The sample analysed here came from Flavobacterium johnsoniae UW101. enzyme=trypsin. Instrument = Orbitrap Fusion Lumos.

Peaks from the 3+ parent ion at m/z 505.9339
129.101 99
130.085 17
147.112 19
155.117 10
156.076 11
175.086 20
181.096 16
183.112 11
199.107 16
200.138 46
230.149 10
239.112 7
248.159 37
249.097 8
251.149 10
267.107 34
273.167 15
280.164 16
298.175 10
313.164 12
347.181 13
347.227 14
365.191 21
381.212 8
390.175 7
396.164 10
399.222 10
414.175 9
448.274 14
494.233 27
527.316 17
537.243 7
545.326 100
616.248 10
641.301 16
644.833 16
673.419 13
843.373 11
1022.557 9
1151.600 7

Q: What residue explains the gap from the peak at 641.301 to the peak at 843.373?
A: Delta = 202.072; match: tryptophan (W) with oxidation (residue mass 202.074).

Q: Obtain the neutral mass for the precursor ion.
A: From (m/z − 1.00728) × 3 we get 1514.780 Da.

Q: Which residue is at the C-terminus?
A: Lysine, i.e. K.

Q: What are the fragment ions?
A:
- 147.112: y1
- 248.159: y2
- 347.227: y3
- 448.274: y4
- 545.326: y5
- 273.167: y5++
- 673.419: y6
- 1022.557: y8
- 1151.600: y9
- 644.833: y10++
- 365.191: b3
- 494.233: b4
- 641.301: b5
- 843.373: b6
- 129.101: y1-H2O
- 130.085: y1-NH3
- 230.149: y2-H2O
- 527.316: y5-H2O
- 347.181: b3-H2O
- 200.138: a2
- 181.096: internal-PT-H2O
- 199.107: internal-PT
- 239.112: internal-HE-CO
- 249.097: internal-HE-H2O
- 251.149: internal-LH
- 267.107: internal-HE
- 280.164: internal-PTV-H2O
- 298.175: internal-PTV
- 396.164: internal-HEF-H2O
- 399.222: internal-PTVT
- 414.175: internal-HEF
- 616.248: internal-HEFW(ox)

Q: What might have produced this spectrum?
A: NLHEFW(ox)KPTVTK, very likely

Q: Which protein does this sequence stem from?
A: UPF0246 protein Fjoh_4905 (Fjoh_4905, A5FA67), residues 142 to 153.

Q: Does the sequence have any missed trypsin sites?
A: Zero missed sites.

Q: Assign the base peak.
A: m/z 545.326 is due to y5, that is, the last 5 residues (PTVTK), charge 1+.